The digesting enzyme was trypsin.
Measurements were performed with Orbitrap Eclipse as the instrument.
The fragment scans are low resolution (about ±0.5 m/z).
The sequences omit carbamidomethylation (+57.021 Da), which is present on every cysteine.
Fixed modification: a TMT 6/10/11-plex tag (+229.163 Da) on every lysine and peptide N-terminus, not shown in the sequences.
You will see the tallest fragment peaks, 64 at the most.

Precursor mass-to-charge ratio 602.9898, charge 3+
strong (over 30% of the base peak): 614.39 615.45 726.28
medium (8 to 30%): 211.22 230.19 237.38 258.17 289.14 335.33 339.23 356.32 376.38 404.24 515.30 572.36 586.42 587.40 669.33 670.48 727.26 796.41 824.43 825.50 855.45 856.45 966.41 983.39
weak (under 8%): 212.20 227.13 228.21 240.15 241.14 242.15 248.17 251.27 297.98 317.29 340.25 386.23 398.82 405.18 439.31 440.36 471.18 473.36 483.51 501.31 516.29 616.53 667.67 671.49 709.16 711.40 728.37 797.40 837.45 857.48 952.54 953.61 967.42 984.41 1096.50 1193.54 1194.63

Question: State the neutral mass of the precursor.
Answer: 1805.948 Da. Working: subtract the proton mass 1.00728 from the m/z, then multiply by 3.

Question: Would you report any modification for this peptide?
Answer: No, none.

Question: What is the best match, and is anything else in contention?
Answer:
- SSPLPLQEGPGPEGGR | 0.99

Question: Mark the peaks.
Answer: [(258.17, "y(5)++"), (289.14, "y(3)"), (317.29, "b(1)"), (335.33, "y(7)++"), (356.32, "b(5)++"), (376.38, "a(2)"), (386.23, "b(2)-H2O"), (404.24, "b(2)"), (405.18, "b(2) isotope"), (473.36, "a(3)"), (501.31, "b(3)"), (515.30, "y(5)"), (516.29, "y(5) isotope"), (572.36, "y(6)"), (586.42, "a(4)"), (614.39, "b(4)"), (615.45, "b(4) isotope"), (669.33, "y(7)"), (670.48, "y(7) isotope"), (711.40, "b(5)"), (726.28, "y(8)"), (824.43, "b(6)"), (855.45, "y(9)"), (856.45, "y(9) isotope"), (952.54, "b(7)"), (966.41, "y(10)-NH3"), (967.42, "y(10)-NH3 isotope"), (983.39, "y(10)"), (984.41, "y(10) isotope"), (1096.50, "y(11)"), (1193.54, "y(12)"), (1194.63, "y(12) isotope")]

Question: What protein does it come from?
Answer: Coronin-7 (Coro7, Q9D2V7), residues 665 to 680.